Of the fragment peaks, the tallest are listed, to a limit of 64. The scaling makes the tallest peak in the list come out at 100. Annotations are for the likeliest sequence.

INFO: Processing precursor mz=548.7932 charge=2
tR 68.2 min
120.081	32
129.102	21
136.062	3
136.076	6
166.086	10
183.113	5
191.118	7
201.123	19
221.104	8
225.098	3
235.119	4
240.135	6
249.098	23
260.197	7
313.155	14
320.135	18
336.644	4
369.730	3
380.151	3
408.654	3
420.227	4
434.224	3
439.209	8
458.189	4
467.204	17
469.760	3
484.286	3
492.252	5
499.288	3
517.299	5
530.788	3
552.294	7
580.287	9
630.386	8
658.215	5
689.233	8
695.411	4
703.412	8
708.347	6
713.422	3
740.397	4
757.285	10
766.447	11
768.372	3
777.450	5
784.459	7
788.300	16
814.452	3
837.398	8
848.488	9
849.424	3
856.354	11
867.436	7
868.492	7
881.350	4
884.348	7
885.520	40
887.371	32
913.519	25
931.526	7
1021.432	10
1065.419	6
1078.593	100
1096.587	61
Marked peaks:
| m/z | ion |
|---|---|
| 260.20 | y2 |
| 517.30 | y4 |
| 630.39 | y5 |
| 777.45 | y6 |
| 848.49 | y7 |
| 249.10 | b2 |
| 320.14 | b3 |
| 467.20 | b4 |
| 580.29 | b5 |
| 708.35 | b6 |
| 499.29 | y4-H2O |
| 225.10 | b4-H2O^2 |
| 221.10 | a2 |
| 439.21 | a4 |
| 552.29 | a5 |
| 1096.59 | precursor |
| 120.08 | imm(F) |
Candidates:
* [Gln->pyro-Glu]-QHAFIQEKI: 99%
Modified residues: cyclisation to pyroglutamate on the N-terminus | Precursor error: +0.5 ppm | Intensity explained: 32% | Cleavages seen: 6 of 8 | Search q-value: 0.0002 | Protein: Serine/threonine-protein kinase PRP4 homolog (PRP4K, Q13523)

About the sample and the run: The origin of the sample is Homo sapiens. Sample conditions: material: primary tumor tissue (colon); clinical group: colorectal adenocarcinoma; extract: HLA class I peptides (W6/32 immunoprecipitation). There was no protease digestion in this experiment. For these measurements the instrument was Orbitrap Ascend.